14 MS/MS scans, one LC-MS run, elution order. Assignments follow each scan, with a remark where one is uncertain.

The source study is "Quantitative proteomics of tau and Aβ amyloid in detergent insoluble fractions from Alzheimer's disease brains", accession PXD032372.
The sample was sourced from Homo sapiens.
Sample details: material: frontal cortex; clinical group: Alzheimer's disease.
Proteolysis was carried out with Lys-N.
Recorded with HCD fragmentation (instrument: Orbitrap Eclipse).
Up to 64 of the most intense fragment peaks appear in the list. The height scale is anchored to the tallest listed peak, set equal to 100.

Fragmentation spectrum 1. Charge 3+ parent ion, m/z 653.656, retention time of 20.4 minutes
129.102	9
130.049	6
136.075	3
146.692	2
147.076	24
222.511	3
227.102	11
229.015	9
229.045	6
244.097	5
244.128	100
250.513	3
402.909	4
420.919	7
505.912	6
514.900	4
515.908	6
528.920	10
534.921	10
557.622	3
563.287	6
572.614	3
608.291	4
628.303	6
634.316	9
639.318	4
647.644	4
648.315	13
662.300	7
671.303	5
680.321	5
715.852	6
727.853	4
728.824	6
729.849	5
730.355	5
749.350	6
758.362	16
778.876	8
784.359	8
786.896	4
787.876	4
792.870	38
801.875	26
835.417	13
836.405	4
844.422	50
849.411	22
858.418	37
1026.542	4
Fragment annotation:
  147.076 y1 +Q
  244.128 y2 +P
  662.300 b6
  648.315 b12²⁺
  729.849 b13²⁺ +Y
  758.362 b14²⁺ +G
  801.875 b15²⁺ +S
  858.418 b16²⁺ +L
  130.049 y1-NH3
  227.102 y2-NH3
  784.359 y7-NH3
  639.318 b12-H2O²⁺
  749.350 b14-H2O²⁺
  792.870 b15-H2O²⁺
  849.411 b16-H2O²⁺
  136.075 immonium Y
  730.355 b13²⁺ M+1
Putative peptide: GKDSHHPARTAHYGSLPQ
Assignment confidence: 65%
Lower-ranked matches: KD(cam)SHHPARTAHYGSLPQ (5%); KDSH(cam)HPARTAHYGSLPQ (5%); KDSHH(cam)PARTAHYGSLPQ (5%)

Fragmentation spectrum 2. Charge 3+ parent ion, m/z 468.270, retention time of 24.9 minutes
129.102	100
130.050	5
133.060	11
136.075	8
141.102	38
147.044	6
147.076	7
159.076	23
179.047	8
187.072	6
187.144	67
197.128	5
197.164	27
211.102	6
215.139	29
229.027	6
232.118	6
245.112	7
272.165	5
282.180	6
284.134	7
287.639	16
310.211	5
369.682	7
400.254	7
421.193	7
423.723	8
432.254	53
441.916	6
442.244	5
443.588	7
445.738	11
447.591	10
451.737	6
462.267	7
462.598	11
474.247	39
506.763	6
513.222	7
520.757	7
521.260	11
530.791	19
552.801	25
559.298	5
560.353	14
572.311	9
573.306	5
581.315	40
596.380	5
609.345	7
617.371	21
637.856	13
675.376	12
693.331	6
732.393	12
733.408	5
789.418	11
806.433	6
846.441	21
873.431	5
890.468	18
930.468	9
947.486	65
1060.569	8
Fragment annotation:
  432.254 y4
  617.371 y5 +K(cam)
  732.393 y6 +D
  846.441 y7 +N
  423.723 y7²⁺
  947.486 y8 +T
  474.247 y8²⁺
  1060.569 y9 +I
  530.791 y9²⁺
  581.315 y10²⁺ +T
  637.856 y11²⁺ +I
  930.468 y8-NH3
  572.311 y10-H2O²⁺
  462.267 parent-H2O³⁺
  462.598 parent-NH3³⁺
Putative peptide: KITITNDK(cam)GRLS
Assignment confidence: 50%
Lower-ranked matches: KITITND(cam)KGRLS (25%)

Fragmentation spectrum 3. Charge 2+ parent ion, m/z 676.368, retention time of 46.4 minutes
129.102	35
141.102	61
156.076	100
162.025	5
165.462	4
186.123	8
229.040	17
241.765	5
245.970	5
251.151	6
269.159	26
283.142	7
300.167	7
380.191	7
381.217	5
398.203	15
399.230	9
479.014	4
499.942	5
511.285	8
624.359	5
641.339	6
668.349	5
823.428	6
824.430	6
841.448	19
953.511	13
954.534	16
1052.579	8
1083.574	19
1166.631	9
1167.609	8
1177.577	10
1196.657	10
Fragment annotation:
  156.076 y1 +H
  269.159 y2 +L
  398.203 y3 +E
  511.285 y4 +L
  953.511 y8
  1052.579 y9 +V
  1166.631 y10 +N
  186.123 b1 +(cam)-K
  300.167 b2 +N
  399.230 b3 +V
  641.339 b5 +NQ
  841.448 b7 +SL
  954.534 b8 +L
  1083.574 b9 +E
  1196.657 b10 +L
  251.151 y2-H2O
  380.191 y3-H2O
  283.142 b2-NH3
  823.428 b7-H2O
  824.430 b7-NH3
Putative peptide: (cam)-KNVNQSLLELH
Assignment confidence: 65%
Lower-ranked matches: K(cam)NVNQSLLELH (25%)

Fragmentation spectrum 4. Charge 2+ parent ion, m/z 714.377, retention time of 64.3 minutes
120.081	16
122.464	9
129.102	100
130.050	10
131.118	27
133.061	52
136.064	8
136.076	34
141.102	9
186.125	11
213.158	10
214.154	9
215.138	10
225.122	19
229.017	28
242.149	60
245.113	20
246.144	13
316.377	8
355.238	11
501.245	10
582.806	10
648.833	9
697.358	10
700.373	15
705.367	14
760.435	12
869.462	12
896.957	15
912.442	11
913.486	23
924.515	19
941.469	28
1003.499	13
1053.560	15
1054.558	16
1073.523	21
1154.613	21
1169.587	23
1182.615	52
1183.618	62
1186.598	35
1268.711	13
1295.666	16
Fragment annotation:
  133.061 y1 +N
  246.144 y2 +L
  1073.523 y9
  1186.598 y10 +L
  242.149 b2 +LQ
  355.238 b3 +L
  924.515 b8
  1053.560 b9 +E
  1182.615 b10 +E
  1169.587 y10-NH3
  648.833 y11-H2O²⁺
  225.122 b2-NH3
  582.806 b10-H2O²⁺
  214.154 a2
  1154.613 a10
  705.367 parent-H2O²⁺
  1054.558 b9 M+1
  1183.618 b10 M+1
Putative peptide: LQLAIRNDEELN
Assignment confidence: 99%
Elemental formula: C60H102N18O22; Matched intensity: 49%; Bond coverage: 6 of 11; Specificity: one end was not made by the enzyme

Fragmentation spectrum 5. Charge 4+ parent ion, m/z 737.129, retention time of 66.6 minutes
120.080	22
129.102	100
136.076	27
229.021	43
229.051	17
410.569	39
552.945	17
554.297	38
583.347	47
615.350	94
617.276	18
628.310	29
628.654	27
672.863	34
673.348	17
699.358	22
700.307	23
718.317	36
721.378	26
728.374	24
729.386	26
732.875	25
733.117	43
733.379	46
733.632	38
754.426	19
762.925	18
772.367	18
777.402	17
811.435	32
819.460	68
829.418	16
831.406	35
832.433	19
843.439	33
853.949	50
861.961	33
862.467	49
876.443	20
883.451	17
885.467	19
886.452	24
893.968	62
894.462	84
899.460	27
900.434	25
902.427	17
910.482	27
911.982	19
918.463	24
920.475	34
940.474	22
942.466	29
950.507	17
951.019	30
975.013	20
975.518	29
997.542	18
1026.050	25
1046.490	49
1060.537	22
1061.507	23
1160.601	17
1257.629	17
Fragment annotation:
  615.350 y10²⁺
  410.569 y10³⁺
  672.863 y11²⁺ +D
  843.439 y14²⁺ +NNI
  893.968 y15²⁺ +T
  950.507 y16²⁺ +I
  617.276 b6
  718.317 b7 +T
  831.406 b8 +L
  1046.490 b10 +SQ
  1257.629 b23²⁺
  583.347 y10-CH4SO²⁺
  885.467 y15-NH3²⁺
  700.307 b7-H2O
  900.434 b9-H2O
  732.875 parent-NH3⁴⁺
  894.462 y15²⁺ M+1
Putative peptide: KAC(cam)ADATLSQITNNIDPVGRIQM(ox)RTR
Assignment confidence: 90%
Elemental formula: C120H209N41O41S2; Matched intensity: 33%; Bond coverage: 9 of 25; Specificity: one end was not made by the enzyme

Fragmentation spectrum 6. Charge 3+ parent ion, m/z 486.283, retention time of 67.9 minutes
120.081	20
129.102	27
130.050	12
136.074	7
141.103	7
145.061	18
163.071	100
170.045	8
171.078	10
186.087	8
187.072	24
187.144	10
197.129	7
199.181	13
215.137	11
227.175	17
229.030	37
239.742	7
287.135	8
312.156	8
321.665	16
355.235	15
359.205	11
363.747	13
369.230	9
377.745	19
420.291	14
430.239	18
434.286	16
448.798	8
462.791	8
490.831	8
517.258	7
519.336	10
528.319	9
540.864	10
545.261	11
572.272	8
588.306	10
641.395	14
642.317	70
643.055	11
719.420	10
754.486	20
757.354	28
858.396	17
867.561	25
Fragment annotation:
  163.071 y2 +SG
  528.319 b4
  641.395 b5 +L
  754.486 b6 +L
  377.745 b6²⁺
  867.561 b7 +L
  434.286 b7²⁺
  490.831 b8²⁺ +L
  519.336 b9²⁺ +G
  145.061 y2-H2O
  572.272 y7-H2O
  369.230 b6-NH3²⁺
  186.087 int(GAG)
  355.235 int(LLGA)
Putative peptide: KD(cam)VKLLLLGAGESG
Assignment confidence: 35%
Lower-ranked matches: KDVK(cam)LLLLGAGESG (30%); (cam)-KDVKLLLLGAGESG (5%)

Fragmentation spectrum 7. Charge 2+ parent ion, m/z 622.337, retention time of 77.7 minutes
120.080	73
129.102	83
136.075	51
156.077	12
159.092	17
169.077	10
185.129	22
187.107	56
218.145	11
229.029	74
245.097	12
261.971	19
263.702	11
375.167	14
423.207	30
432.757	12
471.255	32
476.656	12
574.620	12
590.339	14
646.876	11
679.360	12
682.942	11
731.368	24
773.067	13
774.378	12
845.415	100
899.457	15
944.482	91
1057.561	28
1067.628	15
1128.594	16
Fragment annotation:
  187.107 y2 +AP
  471.255 b4
  731.368 b6 +PY
  845.415 b7 +N
  423.207 b7²⁺
  944.482 b8 +V
  1057.561 b9 +L
  1128.594 b10 +A
  185.129 int(LA)
  375.167 int(PYN)
  136.075 immonium Y
Putative peptide: KGLD(cam)PYNVLAP
Assignment confidence: 65%

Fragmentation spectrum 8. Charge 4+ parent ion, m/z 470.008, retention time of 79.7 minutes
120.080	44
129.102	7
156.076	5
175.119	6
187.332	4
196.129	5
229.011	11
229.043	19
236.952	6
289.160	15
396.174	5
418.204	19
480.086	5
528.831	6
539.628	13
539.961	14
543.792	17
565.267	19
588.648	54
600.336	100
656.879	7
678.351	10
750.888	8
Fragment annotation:
  175.119 y1 +R
  289.160 y2 +N
  418.204 y3 +E
  565.267 y4 +F
  678.351 y5 +L
  539.628 y13³⁺
  588.648 y14³⁺ +F
  600.336 b10²⁺
  656.879 b11²⁺ +L
  750.888 y12-NH3²⁺
  120.080 immonium F
  539.961 y13³⁺ M+1
Putative peptide: LFVPRRAPFDLFENR
Assignment confidence: 99%
Elemental formula: C88H133N25O21; Matched intensity: 77%; Bond coverage: 7 of 14; Specificity: one end was not made by the enzyme

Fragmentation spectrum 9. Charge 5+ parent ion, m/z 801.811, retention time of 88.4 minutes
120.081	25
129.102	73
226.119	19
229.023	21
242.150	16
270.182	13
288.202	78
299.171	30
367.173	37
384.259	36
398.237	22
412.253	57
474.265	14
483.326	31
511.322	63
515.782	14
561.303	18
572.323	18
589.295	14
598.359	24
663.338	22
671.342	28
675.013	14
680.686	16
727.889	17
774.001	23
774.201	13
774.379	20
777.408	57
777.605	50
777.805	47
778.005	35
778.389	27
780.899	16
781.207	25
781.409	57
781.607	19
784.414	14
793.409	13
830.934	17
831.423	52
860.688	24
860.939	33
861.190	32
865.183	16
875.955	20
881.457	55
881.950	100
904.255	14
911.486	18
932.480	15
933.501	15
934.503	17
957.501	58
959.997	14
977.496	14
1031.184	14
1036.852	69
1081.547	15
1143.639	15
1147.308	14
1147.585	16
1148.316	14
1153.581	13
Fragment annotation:
  288.202 y2 +LR
  474.265 y4 +AD
  830.934 y14²⁺
  881.457 y15²⁺ +T
  1147.585 y20²⁺
  977.496 b9
  671.342 b12²⁺ +LNH
  727.889 b13²⁺ +L
  120.081 immonium F
Putative peptide: KLTTPTYGDLNHLVSATM(cam)SGVTTC(cam)LRFPGQLNADLR
Assignment confidence: 35%

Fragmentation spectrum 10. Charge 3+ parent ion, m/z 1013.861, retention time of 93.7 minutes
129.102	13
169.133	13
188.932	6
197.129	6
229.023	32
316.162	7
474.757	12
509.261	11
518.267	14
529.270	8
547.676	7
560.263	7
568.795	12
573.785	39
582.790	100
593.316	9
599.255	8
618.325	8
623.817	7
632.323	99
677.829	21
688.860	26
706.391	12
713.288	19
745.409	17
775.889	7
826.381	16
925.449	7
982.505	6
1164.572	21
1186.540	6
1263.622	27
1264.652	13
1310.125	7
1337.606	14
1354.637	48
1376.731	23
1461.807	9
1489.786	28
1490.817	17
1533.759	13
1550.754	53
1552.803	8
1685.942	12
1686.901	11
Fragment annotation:
  599.255 y7
  713.288 y8 +N
  826.381 y9 +I
  925.449 y10 +V
  1186.540 y12 +FN
  1354.637 y14 +PA
  677.829 y14²⁺
  1550.754 y16 +PV
  775.889 y16²⁺
  593.316 b5
  706.391 b6 +L
  474.757 b9²⁺ +AGN
  518.267 b10²⁺ +S
  1164.572 b11 +E
  582.790 b11²⁺
  1263.622 b12 +V
  632.323 b12²⁺
  1376.731 b13 +I
  688.860 b13²⁺
  1489.786 b14 +L
  745.409 b14²⁺
  1685.942 b16 +PV
  1337.606 y14-NH3
  1533.759 y16-NH3
  509.261 b10-H2O²⁺
  573.785 b11-H2O²⁺
  623.817 b12-NH3²⁺
  1461.807 a14
  169.133 int(PV-CO)
  197.129 int(PV)
Putative peptide: RHIADLAGNSEVILPVPAFNVINGGSHAGN
Assignment confidence: 90%
Elemental formula: C133H211N41O41; Matched intensity: 81%; Bond coverage: 14 of 29; Specificity: one end was not made by the enzyme

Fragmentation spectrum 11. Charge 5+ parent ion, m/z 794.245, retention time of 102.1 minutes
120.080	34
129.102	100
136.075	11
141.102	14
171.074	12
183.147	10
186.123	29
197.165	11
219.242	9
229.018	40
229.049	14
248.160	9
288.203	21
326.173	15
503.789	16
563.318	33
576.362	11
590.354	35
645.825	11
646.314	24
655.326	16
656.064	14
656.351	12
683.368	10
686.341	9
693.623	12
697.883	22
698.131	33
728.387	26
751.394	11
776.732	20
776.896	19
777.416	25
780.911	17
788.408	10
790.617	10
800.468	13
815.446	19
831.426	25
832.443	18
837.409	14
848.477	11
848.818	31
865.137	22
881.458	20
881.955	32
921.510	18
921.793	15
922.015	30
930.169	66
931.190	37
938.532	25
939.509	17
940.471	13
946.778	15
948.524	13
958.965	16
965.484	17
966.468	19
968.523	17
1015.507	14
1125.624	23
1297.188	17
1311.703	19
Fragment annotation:
  248.160 y2 +KT
  800.468 y7
  1125.624 y10 +PID
  563.318 y10²⁺
  1311.703 y12 +GE
  656.351 y12²⁺
  930.169 y26³⁺
  728.387 b7
  938.532 b9 +PI
  590.354 b11²⁺ +KI
  815.446 b23³⁺
  848.477 b24³⁺ +V
  921.510 b9-NH3
  326.173 int(PID)
  848.818 b24³⁺ M+1
Putative peptide: KVLD(cam)SGAPIKIPVGPETLGRIMNVIGEPIDERGPIKT
Assignment confidence: 20%
Lower-ranked matches: K(cam)VLDSGAPIKIPVGPETLGRIMNVIGEPIDERGPIKT (10%); (cam)-KVLDSGAPIKIPVGPETLGRIMNVIGEPIDERGPIKT (5%)

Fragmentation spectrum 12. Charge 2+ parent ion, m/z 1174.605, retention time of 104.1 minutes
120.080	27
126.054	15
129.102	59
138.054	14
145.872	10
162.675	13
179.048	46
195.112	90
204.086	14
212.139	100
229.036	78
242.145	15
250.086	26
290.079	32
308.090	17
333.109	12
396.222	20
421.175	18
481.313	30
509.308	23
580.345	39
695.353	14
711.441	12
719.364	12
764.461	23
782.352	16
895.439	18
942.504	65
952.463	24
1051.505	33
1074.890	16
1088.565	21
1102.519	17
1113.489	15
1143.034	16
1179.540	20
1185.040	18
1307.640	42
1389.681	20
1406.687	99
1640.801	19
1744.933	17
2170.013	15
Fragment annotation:
  179.048 y1 +C(cam)
  250.086 y2 +A
  942.504 y10
  782.352 b7
  952.463 b9 +GI
  1051.505 b10 +V
  1307.640 b13 +GAQ
  1406.687 b14 +V
  1744.933 b18
  1389.681 b14-NH3
  695.353 b14-NH3²⁺
  396.222 int(AQVP)
  509.308 int(PLGAGI)
  120.080 immonium F
Putative peptide: KNFYGGN(deam)GIVGAQVPLGAGIALAC(cam)
Assignment confidence: 80%
Lower-ranked matches: KN(deam)FYGGNGIVGAQVPLGAGIALAC(cam) (10%)

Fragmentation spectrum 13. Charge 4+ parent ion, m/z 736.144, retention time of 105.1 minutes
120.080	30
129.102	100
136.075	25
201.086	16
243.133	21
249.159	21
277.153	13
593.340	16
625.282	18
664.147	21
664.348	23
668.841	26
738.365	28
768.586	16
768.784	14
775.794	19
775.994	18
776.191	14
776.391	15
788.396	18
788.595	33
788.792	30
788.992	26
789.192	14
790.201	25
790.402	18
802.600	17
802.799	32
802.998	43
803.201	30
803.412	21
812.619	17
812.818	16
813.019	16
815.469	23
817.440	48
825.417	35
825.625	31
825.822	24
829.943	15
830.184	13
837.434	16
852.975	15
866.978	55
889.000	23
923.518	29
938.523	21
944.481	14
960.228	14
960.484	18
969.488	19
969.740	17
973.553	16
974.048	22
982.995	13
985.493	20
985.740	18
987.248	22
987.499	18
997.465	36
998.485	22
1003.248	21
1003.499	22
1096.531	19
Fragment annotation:
  625.282 y5
  738.365 y6 +L
  837.434 y7 +V
  997.465 y8 +C(cam)
  1096.531 y9 +V
  593.340 b5
  817.440 b14²⁺
  866.978 b15²⁺ +V
  923.518 b16²⁺ +L
  120.080 immonium F
Putative peptide: KLHVDPENFRLLGNVLVC(cam)VLAHH(cam)FG
Assignment confidence: 20%
Lower-ranked matches: KLHVDPENFRLLGNVLVC(cam)VLAH(cam)HFG (20%)

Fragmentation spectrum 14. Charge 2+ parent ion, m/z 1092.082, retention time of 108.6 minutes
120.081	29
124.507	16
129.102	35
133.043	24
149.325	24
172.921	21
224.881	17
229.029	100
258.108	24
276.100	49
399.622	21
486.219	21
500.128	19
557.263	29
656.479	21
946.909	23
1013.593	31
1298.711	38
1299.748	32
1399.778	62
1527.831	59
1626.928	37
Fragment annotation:
  1013.593 y8
  1298.711 y11 +GLD
  1399.778 y12 +T
  1527.831 y13 +Q
  1626.928 y14 +V
  258.108 b3 +AAD
  486.219 b5 +VE
  557.263 b6 +A
Putative peptide: AADVEAVQTGLDLLEILRQE
Assignment confidence: 90%
Elemental formula: C94H159N25O34; Matched intensity: 41%; Bond coverage: 7 of 19; Specificity: one end was not made by the enzyme